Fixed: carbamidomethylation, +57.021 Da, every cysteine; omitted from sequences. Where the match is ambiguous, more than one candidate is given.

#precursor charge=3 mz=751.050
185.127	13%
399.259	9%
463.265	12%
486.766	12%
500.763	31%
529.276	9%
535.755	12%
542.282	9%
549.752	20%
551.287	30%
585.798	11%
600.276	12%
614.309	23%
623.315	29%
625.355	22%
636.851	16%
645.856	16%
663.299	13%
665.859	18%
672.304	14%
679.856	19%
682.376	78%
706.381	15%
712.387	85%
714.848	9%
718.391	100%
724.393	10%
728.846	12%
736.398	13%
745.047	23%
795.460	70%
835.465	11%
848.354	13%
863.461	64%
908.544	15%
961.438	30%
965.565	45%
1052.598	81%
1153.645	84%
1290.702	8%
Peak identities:
185.127	y1
399.259	y3
625.355	y5
682.376	y6
795.460	y7
908.544	y8
965.565	y9
1052.598	y10
1153.645	y11
1290.702	y12
645.856	y12++
848.354	b7
961.438	b8
549.752	b9++
600.276	b10++
672.304	b12++
728.846	b13++
636.851	y12-H2O++
463.265	b4-H3PO4
863.461	b8-H3PO4
500.763	b9-H3PO4++
551.287	b10-H3PO4++
623.315	b12-H3PO4++
663.299	b12-H2O++
679.856	b13-H3PO4++
736.398	b14-H3PO4++
718.391	precursor-H3PO4+++
745.047	precursor-H2O+++
Sequences that fit: {"R[Label:13C(6)15N(4)]QVS[Phospho]ASELHTSGILGPETLR[Label:13C(6)15N(4)]": "moderate, 80%", "R[Label:13C(6)15N(4)]QVSAS[Phospho]ELHTSGILGPETLR[Label:13C(6)15N(4)]": "very low, 15%"}
Too few site-determining ions to place the modification firmly.
Source protein: Epiplakin (EPPK1, P58107)

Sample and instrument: Derived from Homo sapiens. Measurements were performed with Orbitrap Fusion as the instrument.